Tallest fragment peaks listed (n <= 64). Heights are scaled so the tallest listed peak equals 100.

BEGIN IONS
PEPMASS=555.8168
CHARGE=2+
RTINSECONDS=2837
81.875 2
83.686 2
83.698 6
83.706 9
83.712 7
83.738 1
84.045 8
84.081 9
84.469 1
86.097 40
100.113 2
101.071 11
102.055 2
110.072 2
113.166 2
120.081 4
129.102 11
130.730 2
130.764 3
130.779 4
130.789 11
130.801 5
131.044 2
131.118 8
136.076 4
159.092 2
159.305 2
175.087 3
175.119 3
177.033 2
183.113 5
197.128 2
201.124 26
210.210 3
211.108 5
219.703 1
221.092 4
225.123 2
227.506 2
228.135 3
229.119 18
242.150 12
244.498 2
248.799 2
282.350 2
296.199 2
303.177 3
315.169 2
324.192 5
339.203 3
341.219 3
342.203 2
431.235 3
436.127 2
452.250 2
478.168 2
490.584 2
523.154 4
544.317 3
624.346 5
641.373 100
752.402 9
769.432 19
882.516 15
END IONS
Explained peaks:
- y5, 641.373
- L/I immonium, 86.097
- a2, 201.124
- y6, 769.432
- b2, 229.119
- y7, 882.516
- internal-LQ, 242.150
- Q immonium, 101.071
- y6-NH3, 752.402
- E-H2O immonium, 84.045
- y5-NH3, 624.346
- b3-H2O, 324.192
- b2-H2O, 211.108
- y3, 431.235
- y4, 544.317
- y2, 303.177
- y1, 175.119
- internal-LQP, 339.203
- internal-VLQ, 341.219
- b3, 342.203
- b4-H2O, 452.250
- a1, 102.055
Top candidate: EVLQPLQQR
Est. probability: 99%
Next best: n/a
PTMs: none
Chemical formula: C48H83N15O15
Mass error: -0.2 ppm
Backbone bonds with an ion: 7 of 8
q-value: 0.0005
Organism: Homo sapiens
Neutral mass: 1109.619 Da

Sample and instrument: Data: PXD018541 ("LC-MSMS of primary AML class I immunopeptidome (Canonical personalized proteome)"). Origin (species): Homo sapiens. Proteolytic digestion was not part of the sample preparation. Source instrument: Q Exactive HF.